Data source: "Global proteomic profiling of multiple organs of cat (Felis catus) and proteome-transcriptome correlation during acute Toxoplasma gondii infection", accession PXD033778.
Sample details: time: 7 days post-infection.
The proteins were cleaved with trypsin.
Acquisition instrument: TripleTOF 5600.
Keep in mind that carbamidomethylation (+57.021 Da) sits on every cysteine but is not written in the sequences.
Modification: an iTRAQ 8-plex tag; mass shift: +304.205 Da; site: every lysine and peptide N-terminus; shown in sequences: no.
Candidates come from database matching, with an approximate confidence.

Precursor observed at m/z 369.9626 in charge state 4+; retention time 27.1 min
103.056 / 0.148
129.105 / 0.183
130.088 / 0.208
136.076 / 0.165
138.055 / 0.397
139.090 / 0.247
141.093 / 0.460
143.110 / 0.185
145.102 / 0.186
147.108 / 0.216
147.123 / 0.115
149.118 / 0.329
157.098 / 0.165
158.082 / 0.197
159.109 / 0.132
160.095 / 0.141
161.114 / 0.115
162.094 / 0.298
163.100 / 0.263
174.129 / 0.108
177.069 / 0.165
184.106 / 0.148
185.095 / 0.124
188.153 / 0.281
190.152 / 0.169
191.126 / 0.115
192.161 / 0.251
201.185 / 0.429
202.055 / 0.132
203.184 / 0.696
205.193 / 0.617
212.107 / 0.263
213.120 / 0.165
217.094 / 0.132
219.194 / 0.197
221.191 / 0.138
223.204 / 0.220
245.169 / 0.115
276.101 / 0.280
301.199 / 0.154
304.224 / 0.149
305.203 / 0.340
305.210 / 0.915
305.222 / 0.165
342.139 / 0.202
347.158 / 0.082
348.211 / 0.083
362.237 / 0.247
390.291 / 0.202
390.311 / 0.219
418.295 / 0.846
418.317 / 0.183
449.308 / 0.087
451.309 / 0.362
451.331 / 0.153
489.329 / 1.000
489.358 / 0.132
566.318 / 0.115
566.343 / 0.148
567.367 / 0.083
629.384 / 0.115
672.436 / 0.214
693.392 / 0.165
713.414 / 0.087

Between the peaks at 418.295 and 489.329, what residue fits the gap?
The two peaks differ by 71.034; this matches alanine (A), residue mass 71.037.

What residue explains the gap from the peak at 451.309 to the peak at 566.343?
The gap amounts to 115.034; the matching residue is aspartate (D) at residue mass 115.027.

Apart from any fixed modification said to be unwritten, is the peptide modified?
Yes. Modification(s): oxidation on M3.

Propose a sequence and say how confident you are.
IAM(ox)GAFDK (firm)

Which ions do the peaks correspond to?
b2	489.329
tag ion	305.210
b1	418.295
y1	451.309
b4	693.392
y2	566.343
y3	713.414
y3-H2O 2+	348.211